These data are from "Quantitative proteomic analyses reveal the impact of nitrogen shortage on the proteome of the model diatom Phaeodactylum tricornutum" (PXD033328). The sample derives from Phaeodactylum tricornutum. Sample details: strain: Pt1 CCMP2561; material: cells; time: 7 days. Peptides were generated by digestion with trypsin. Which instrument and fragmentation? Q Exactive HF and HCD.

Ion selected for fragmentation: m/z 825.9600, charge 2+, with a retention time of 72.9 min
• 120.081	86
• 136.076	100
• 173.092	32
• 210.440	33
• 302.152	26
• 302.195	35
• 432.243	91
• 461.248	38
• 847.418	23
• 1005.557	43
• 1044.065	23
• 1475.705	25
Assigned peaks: 432.243 = y4 | 1005.557 = b9 | 173.092 = internal TA | 120.081 = imm(F) | 136.076 = imm(Y)
Match: LFTAVNPVYITPTSK (0.60); or anything else (0.40)
Observed mass: 1649.905 Da